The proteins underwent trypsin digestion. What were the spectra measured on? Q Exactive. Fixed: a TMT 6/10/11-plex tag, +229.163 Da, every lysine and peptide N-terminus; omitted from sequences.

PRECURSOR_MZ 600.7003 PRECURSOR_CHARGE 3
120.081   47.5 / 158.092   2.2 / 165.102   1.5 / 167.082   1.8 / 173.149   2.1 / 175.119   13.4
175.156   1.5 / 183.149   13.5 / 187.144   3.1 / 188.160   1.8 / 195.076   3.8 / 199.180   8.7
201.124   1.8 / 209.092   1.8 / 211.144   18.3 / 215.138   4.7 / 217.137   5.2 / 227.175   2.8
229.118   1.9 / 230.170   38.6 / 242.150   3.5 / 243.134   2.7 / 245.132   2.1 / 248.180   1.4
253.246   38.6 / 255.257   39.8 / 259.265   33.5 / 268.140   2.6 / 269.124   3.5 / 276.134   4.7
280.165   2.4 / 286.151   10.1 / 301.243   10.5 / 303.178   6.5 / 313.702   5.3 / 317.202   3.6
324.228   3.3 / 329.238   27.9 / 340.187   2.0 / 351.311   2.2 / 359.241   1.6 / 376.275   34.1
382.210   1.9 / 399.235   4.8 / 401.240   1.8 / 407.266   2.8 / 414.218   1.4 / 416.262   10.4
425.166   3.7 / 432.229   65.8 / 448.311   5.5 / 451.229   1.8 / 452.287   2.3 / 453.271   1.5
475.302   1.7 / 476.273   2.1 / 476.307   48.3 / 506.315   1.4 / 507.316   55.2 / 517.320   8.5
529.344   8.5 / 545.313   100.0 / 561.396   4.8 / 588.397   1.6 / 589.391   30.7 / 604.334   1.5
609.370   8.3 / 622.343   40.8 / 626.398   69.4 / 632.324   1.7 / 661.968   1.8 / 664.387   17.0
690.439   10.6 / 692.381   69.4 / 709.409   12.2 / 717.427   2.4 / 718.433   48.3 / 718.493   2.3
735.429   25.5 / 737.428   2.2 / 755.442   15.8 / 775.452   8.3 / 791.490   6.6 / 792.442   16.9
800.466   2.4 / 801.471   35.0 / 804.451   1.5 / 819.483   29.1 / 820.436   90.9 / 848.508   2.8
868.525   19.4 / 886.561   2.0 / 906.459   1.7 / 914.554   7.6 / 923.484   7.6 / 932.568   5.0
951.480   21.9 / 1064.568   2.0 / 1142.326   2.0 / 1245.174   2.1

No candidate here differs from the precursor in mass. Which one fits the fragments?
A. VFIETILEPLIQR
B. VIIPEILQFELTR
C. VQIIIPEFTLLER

Option A. How many b and y ions does each candidate match? 14 for A, 2 for B and 2 for C.

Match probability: 99%
Annotated peaks:
120.081,imm F
158.092,y1-NH3
175.119,y1
230.170,whole tag
286.151,y2-NH3
301.243,a1
303.178,y2
313.702,y5^2
324.228,internal PLI
329.238,b1
340.187,internal LEP
399.235,y3-NH3
416.262,y3
448.311,a2
452.287,internal PLIQ
453.271,internal ILEP
476.307,b2
529.344,y4
561.396,a3
589.391,b3
609.370,y5-NH3
626.398,y5
690.439,a4
718.433,b4
737.428,y6-H2O
755.442,y6
791.490,a5
801.471,b5-H2O
819.483,b5
868.525,y7
914.554,b6-H2O
932.568,b6